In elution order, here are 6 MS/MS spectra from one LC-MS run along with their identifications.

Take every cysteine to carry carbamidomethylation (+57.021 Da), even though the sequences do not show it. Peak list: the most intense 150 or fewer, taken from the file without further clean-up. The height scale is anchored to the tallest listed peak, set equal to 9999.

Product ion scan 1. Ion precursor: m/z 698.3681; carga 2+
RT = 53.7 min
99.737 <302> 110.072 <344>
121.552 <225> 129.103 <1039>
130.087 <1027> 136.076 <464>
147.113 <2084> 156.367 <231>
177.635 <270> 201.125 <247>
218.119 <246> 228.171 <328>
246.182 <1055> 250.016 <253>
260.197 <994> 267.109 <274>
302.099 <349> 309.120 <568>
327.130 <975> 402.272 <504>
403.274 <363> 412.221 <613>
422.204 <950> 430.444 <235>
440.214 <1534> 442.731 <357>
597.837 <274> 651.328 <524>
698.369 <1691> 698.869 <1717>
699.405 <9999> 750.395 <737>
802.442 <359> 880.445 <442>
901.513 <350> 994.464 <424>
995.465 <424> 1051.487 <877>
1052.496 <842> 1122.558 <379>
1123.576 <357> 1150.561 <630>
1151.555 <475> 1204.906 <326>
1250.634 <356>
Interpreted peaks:
  147.113 y1
  246.182 y2
  402.272 y4
  651.328 b5
  750.395 b6
  994.464 b8
  1051.487 b9
  1150.561 b10
  129.103 y1-H2O
  130.087 y1-NH3
  228.171 y2-H2O
  1122.558 a10
  698.369 prec++
  302.099 int EDG
  136.076 imm Y
  698.869 prec++ iso1
  995.465 b8 iso1
  1052.496 b9 iso1
  1151.555 b10 iso1
Ranked matches:
  RYSMLVEDGVVK, 99%
Theoretical neutral mass: 1394.7228 Da
Explained intensity: 42%
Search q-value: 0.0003

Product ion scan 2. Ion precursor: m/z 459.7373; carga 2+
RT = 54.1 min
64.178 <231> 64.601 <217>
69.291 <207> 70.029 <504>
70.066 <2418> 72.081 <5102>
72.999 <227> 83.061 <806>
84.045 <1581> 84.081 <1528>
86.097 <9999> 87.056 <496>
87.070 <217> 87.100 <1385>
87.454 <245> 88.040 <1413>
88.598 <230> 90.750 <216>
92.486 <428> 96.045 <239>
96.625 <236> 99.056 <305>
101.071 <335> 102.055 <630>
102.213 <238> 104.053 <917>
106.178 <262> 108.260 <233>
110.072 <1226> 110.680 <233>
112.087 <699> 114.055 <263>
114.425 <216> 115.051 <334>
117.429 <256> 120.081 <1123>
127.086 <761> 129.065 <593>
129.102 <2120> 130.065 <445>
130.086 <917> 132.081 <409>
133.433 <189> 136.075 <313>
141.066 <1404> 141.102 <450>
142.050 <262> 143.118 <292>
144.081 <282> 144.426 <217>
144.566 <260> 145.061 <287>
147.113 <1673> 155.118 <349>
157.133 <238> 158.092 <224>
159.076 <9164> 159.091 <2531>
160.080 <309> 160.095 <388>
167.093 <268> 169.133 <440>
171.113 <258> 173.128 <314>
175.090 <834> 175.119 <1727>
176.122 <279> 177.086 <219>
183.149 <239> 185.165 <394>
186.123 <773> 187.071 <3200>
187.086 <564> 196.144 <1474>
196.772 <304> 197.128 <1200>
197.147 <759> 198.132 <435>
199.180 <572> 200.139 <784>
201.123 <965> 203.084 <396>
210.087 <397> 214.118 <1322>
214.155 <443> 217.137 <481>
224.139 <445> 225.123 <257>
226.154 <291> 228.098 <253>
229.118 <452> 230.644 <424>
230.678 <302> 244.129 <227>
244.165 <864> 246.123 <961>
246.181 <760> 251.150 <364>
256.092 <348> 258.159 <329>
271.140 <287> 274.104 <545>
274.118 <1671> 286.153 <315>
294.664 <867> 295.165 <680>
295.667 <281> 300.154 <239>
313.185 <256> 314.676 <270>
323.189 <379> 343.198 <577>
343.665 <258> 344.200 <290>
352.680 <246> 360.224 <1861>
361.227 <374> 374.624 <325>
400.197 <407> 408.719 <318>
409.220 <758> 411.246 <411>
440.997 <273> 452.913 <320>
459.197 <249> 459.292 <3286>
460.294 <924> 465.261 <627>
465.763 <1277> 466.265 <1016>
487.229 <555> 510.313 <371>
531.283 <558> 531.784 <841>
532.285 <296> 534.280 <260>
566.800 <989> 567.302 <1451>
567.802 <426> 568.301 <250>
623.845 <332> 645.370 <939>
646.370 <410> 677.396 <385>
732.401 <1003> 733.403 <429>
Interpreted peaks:
  147.113 y1
  246.181 y2
  360.224 y3
  645.370 y5
  323.189 y5++
  732.401 y6
  187.071 b2
  274.104 b3
  129.102 y1-H2O
  130.086 y1-NH3
  343.198 y3-NH3
  314.676 y5-NH3++
  256.092 b3-H2O
  88.040 a1
  159.076 a2
  313.185 int VNV
  400.197 int WVN
  487.229 int SWVN
  72.081 imm V
  84.081 imm K-NH3
  87.056 imm N
  159.091 imm W
  160.080 a2 iso1
  160.095 imm W iso1
  344.200 y3-NH3 iso1
  361.227 y3 iso1
  646.370 y5 iso1
  733.403 y6 iso1
Ranked matches:
  DASWVNVK, 95%
Theoretical neutral mass: 917.4607 Da
Explained intensity: 34%
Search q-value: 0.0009

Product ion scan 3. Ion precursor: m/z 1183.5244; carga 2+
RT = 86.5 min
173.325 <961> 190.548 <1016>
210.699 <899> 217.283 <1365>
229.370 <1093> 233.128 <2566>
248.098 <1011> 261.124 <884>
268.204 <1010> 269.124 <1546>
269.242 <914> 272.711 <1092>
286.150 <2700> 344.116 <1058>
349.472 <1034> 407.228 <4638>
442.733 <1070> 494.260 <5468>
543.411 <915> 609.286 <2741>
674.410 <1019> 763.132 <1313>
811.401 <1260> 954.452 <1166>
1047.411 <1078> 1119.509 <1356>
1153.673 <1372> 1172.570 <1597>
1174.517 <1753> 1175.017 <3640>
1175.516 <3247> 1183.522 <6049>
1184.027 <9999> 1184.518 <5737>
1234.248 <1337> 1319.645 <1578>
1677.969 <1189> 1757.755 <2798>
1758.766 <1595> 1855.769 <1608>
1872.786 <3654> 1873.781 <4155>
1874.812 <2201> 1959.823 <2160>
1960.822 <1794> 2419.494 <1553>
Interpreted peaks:
  407.228 y3
  494.260 y4
  609.286 y5
  1047.411 y8
  1855.769 y16
  286.150 b2
  954.452 b9
  1172.570 b11
  1319.645 b12
  1757.755 b15
  1872.786 b16
  1959.823 b17
  269.124 b2-NH3
  1174.517 prec-H2O++
  1175.017 prec-NH3++
  1183.522 prec++
  233.128 int PY-CO
  261.124 int PY
  1175.516 prec-NH3++ iso1
  1184.027 prec++ iso1
  1184.518 prec++ iso2
  1758.766 b15 iso1
  1873.781 b16 iso1
  1960.822 b17 iso1
Ranked matches:
  ERPQTVGGEAFFCYDDSPYK, 90%
Theoretical neutral mass: 2365.0321 Da
Explained intensity: 74%
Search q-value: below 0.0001

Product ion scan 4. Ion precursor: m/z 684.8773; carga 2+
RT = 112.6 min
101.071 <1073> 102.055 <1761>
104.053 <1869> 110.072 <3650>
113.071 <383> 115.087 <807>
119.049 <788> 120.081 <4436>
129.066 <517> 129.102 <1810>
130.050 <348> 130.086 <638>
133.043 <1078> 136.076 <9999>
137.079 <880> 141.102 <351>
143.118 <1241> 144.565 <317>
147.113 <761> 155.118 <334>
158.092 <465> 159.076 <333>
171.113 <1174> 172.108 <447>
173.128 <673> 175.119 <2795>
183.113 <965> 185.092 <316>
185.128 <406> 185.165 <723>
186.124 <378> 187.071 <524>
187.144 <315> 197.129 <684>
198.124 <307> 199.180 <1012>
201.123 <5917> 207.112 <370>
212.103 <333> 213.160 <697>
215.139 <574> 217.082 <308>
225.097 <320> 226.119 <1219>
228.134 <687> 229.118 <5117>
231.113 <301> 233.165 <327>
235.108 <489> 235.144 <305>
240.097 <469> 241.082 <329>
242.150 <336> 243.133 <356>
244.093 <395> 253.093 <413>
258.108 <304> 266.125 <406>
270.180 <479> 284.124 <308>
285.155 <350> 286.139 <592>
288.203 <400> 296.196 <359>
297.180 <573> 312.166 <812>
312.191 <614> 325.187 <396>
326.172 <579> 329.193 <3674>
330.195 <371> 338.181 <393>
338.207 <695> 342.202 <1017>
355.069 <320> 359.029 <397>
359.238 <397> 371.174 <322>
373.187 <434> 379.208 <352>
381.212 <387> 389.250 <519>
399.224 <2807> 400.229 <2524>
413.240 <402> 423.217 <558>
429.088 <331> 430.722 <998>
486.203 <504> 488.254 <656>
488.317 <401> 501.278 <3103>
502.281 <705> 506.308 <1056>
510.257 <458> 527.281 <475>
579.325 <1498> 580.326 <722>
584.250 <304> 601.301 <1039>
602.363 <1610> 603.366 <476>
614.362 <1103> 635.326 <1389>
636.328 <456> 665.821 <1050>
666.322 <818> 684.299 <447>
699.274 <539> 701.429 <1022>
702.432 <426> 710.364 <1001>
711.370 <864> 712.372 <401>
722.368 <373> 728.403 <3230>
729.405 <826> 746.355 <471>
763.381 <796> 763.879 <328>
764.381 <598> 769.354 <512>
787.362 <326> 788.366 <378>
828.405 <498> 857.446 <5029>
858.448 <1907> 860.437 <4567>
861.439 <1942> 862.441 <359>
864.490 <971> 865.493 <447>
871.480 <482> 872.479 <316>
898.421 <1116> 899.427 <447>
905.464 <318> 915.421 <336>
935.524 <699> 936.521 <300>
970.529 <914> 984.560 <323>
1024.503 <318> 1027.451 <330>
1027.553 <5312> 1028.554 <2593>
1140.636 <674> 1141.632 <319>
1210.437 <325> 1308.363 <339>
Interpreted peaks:
  175.119 y1
  329.193 y3
  501.278 y5
  614.362 y6
  728.403 y7
  857.446 y8
  970.529 y9
  1027.553 y10
  1140.636 y11
  229.118 b2
  342.202 b3
  399.224 b4
  158.092 y1-NH3
  312.166 y3-NH3
  381.212 b4-H2O
  201.123 a2
  226.119 int APG
  413.240 int IGIE
  102.055 imm E
  330.195 y3 iso1
  502.281 y5 iso1
  729.405 y7 iso1
  858.448 y8 iso1
  1028.554 y10 iso1
  1141.632 y11 iso1
Ranked matches:
  DLIGIENLTAPGR, 99%
Theoretical neutral mass: 1367.7409 Da
Explained intensity: 35%
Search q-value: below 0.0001
Likely co-fragmented peptide: VTHDMDMCYGMMGSLFR (3+), giving b3 338.181, y5 579.325, b5 584.250, b6 699.274, y6 710.364, y8 898.421, b10 1210.437

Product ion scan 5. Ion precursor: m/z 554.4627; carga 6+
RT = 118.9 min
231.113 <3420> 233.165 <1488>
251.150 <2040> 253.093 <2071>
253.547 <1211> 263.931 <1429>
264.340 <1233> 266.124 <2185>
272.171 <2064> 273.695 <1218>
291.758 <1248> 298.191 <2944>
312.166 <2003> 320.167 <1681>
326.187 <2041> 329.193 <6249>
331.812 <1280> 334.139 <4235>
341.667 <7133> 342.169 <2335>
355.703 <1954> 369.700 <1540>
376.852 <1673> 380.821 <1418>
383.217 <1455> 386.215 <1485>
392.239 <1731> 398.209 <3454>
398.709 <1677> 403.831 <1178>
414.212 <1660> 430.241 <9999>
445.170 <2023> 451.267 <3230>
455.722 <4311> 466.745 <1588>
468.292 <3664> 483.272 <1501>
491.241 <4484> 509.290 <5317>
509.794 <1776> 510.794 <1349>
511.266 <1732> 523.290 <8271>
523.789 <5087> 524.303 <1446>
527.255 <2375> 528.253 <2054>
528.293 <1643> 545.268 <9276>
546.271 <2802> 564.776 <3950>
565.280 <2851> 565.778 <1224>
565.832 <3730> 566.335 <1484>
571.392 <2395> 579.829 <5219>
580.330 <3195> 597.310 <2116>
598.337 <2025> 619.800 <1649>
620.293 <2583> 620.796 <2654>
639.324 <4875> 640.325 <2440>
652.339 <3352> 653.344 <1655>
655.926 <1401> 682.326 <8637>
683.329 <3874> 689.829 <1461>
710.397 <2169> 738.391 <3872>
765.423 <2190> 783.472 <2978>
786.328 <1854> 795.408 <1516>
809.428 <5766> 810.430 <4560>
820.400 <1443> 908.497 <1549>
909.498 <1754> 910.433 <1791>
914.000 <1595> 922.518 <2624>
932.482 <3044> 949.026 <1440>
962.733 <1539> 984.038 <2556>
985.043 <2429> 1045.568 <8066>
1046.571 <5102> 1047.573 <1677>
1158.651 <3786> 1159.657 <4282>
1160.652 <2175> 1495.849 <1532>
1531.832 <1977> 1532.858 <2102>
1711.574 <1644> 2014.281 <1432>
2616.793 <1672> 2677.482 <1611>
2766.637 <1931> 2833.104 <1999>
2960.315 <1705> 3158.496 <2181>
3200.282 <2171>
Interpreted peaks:
  329.193 y3
  430.241 y4
  545.268 y5
  682.326 y6
  341.667 y6++
  795.408 y7
  398.209 y7++
  910.433 y8
  455.722 y8++
  491.241 y9++
  564.776 y10++
  376.852 y10+++
  932.482 b7
  466.745 b7++
  1045.568 b8
  523.290 b8++
  1158.651 b9
  579.829 b9++
  984.038 b16++
  312.166 y3-NH3
  527.255 y5-H2O
  619.800 y11-H2O++
  620.293 y11-NH3++
  251.150 int LH
  253.093 int HD
  266.124 int HQ
  334.139 int FAD
  414.212 int IYH
  511.266 int PIYH
  528.253 int YHQV
  639.324 int PIYHQ
  738.391 int PIYHQV
  342.169 y6++ iso1
  398.709 y7++ iso1
  523.789 b8++ iso1
  546.271 y5 iso1
  565.280 y10++ iso1
  565.778 y10++ iso2
  580.330 b9++ iso1
  620.796 y11-NH3++ iso1
  640.325 int PIYHQ iso1
  683.329 y6 iso1
  1046.571 b8 iso1
  1047.573 b8 iso2
  1159.657 b9 iso1
  1160.652 b9 iso2
Ranked matches:
  LKEREEFLLPIYHQVAVQFADLHDTPGR, 90%
Theoretical neutral mass: 3320.7306 Da
Explained intensity: 57%
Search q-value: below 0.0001

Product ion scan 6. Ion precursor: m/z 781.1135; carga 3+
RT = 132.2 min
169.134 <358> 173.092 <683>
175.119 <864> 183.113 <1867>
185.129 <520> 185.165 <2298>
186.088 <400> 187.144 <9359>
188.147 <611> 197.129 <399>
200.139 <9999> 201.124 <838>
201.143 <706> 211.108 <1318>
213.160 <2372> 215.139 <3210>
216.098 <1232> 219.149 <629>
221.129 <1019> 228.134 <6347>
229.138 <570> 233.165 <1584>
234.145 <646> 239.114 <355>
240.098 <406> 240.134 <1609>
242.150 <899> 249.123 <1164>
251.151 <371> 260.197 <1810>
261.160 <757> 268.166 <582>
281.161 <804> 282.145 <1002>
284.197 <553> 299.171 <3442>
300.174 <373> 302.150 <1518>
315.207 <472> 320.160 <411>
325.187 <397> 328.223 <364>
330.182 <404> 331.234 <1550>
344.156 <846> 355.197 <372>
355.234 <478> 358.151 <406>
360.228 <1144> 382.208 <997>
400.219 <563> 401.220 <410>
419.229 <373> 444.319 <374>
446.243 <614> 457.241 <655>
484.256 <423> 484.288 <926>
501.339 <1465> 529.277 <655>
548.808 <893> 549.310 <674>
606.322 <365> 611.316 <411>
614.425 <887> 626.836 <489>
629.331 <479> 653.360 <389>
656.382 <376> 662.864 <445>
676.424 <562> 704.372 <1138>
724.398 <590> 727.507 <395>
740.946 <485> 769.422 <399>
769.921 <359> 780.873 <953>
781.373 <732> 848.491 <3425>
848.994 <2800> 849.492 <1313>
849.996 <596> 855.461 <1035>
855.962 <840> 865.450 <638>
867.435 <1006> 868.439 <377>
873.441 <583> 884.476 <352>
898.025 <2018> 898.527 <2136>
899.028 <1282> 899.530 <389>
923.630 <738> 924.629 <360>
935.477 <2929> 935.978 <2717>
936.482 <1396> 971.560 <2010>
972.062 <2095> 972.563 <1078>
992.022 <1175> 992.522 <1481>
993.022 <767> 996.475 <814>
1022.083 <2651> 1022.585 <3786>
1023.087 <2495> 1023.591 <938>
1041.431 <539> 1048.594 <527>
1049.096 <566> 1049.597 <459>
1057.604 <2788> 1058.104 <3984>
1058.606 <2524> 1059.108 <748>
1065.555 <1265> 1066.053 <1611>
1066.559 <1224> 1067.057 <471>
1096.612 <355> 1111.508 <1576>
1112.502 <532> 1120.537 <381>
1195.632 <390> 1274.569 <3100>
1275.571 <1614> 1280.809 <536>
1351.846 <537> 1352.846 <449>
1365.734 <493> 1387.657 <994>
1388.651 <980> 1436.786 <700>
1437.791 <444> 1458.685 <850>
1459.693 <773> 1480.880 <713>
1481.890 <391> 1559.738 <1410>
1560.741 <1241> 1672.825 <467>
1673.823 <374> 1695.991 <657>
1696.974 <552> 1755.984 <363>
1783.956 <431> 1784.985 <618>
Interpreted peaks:
  260.197 y2
  331.234 y3
  444.319 y4
  501.339 y5
  614.425 y6
  727.507 y7
  923.630 y9
  1280.809 y12
  1351.846 y13
  676.424 y13++
  1480.880 y14
  740.946 y14++
  1695.991 y16
  848.491 y16++
  898.025 y17++
  971.560 y18++
  1022.083 y19++
  1057.604 y20++
  228.134 b2
  299.171 b3
  400.219 b4
  1048.594 y20-H2O++
  211.108 b2-NH3
  281.161 b3-H2O
  282.145 b3-NH3
  382.208 b4-H2O
  529.277 b5-H2O
  629.331 b6-NH3
  855.461 b16-H2O++
  200.139 a2
  242.150 int GLA
  284.197 int LLG
  302.150 int ATF-H2O
  320.160 int ATF
  355.234 int LGLA
  419.229 int ATFV
  201.143 a2 iso1
  229.138 b2 iso1
  300.174 b3 iso1
  848.994 y16++ iso1
  849.492 y16++ iso2
  849.996 y16++ iso3
  855.962 b16-H2O++ iso1
  898.527 y17++ iso1
  899.028 y17++ iso2
  899.530 y17++ iso3
  924.629 y9 iso1
  972.062 y18++ iso1
  972.563 y18++ iso2
  1022.585 y19++ iso1
  1023.087 y19++ iso2
  1023.591 y19++ iso3
  1049.096 y20-H2O++ iso1
  1049.597 y20-H2O++ iso2
  1058.104 y20++ iso1
  1058.606 y20++ iso2
  1059.108 y20++ iso3
  1352.846 y13 iso1
  1481.890 y14 iso1
Ranked matches:
  NLATFVSQEASNRPVLLGLALK, 99%
Theoretical neutral mass: 2340.3165 Da
Explained intensity: 49%
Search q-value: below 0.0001
Likely co-fragmented peptide: TILSQQLTAIYDEYGYHISK (3+), giving b2 215.139, y2 234.145, b3 328.223, y4 484.288, y6 704.372, y7 867.435, y8 996.475, y9 1111.508, y10 1274.569, y11 1387.657, y12 1458.685, y13 1559.738, y14 1672.825

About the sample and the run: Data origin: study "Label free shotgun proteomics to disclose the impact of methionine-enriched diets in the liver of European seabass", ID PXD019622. Source organism: Dicentrarchus labrax. Sample conditions: material: liver; time: 85 days of feeding. Proteolysis was carried out with trypsin. Analysis was carried out on Q Exactive.